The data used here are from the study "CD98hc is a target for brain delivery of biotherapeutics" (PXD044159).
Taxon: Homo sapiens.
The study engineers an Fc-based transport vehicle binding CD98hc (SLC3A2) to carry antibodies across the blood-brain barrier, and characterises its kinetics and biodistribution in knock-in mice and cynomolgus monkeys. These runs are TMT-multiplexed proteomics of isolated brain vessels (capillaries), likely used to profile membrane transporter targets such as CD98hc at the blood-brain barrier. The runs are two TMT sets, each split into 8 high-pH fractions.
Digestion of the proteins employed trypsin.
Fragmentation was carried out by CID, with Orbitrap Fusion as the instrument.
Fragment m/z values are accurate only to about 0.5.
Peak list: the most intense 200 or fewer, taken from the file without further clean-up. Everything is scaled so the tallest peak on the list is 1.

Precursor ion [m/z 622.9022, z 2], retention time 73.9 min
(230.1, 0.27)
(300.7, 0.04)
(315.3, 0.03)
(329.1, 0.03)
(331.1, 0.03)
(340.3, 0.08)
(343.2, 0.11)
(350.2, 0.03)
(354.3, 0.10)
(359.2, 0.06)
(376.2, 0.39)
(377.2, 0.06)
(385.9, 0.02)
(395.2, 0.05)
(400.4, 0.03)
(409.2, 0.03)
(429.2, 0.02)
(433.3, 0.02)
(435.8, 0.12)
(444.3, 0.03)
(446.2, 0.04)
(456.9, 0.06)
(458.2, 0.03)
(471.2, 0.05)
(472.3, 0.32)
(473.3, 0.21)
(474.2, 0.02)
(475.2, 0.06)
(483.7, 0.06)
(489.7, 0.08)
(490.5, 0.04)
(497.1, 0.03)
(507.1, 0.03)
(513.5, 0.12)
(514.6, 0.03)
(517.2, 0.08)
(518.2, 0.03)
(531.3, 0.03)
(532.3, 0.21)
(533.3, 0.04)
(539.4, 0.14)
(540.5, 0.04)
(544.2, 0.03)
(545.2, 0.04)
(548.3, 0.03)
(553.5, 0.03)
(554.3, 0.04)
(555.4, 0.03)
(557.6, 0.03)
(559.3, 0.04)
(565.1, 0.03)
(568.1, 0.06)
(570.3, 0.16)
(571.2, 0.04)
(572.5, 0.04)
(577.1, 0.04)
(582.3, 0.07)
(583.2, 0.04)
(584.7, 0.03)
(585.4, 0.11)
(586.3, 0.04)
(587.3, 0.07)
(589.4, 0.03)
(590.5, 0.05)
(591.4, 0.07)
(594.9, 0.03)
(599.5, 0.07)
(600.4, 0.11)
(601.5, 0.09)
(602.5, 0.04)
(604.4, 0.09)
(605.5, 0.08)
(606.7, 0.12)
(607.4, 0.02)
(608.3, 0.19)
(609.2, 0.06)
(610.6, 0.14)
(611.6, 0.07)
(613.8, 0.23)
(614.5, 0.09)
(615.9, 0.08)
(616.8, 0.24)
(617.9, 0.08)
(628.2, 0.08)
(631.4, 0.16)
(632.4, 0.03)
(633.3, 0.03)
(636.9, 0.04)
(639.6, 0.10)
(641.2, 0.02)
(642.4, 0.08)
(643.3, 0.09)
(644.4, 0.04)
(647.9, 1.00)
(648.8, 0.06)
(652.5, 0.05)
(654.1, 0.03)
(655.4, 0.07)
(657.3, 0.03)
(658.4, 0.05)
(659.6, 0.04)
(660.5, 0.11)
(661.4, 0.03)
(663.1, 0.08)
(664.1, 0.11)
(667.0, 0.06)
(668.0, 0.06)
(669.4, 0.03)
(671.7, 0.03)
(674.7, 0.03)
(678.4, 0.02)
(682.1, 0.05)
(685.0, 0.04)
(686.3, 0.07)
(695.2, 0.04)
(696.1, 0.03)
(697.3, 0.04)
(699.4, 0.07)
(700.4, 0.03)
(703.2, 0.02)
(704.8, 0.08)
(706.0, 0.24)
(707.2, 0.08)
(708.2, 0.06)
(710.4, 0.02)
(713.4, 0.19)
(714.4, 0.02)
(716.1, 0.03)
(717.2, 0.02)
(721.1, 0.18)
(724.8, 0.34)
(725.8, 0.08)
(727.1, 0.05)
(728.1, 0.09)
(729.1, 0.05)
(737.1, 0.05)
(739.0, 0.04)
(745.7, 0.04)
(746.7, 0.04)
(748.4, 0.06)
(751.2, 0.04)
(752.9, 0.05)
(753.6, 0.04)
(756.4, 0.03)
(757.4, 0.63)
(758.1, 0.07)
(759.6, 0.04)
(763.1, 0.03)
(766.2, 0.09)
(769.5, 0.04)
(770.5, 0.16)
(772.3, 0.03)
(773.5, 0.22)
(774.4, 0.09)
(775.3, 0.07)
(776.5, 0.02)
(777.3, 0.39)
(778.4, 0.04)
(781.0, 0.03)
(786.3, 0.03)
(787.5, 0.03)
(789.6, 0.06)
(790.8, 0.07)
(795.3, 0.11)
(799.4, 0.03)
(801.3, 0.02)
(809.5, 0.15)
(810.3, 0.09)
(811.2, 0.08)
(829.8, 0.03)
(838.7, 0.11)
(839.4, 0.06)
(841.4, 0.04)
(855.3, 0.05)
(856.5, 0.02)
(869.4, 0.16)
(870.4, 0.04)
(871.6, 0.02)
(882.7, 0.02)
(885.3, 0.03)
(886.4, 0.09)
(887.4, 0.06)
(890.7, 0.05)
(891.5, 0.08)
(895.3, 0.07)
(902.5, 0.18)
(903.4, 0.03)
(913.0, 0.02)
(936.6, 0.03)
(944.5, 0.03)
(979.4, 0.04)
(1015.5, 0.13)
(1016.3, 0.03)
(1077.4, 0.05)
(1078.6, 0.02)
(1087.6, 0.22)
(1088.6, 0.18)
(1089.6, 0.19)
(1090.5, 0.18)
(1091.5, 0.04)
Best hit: [+229.1629]-LELQGVK[+229.1629]
Chance of being right: 99%
Competing matches: none in contention
Theoretical neutral mass: 1243.7906 Da | Mass error: -0.6 ppm | Explained intensity: 18% | Bonds covered: 6 of 6 | Protein match: Glyoxalase domain-containing protein 4 (GLOD4, Q9HC38) | Position in protein: 199-205 | Species: Homo sapiens | Neutral mass: 1243.790 Da
Fragment annotation: 343.2 -> b1+; 376.2 -> y1+; 377.2 -> y1+ 13C; 444.3 -> a2+; 472.3 -> b2+; 475.2 -> y2+; 532.3 -> y3+; 533.3 -> y3+ 13C; 585.4 -> b3+; 586.3 -> b3+ 13C; 613.8 -> prec-H2O++; 643.3 -> y4-NH3+; 644.4 -> y4-NH3+ 13C; 660.5 -> y4+; 661.4 -> y4+ 13C; 713.4 -> b4+; 714.4 -> b4+ 13C; 770.5 -> b5+; 773.5 -> y5+; 774.4 -> y5+ 13C; 869.4 -> b6+; 870.4 -> b6+ 13C; 902.5 -> y6+; 903.4 -> y6+ 13C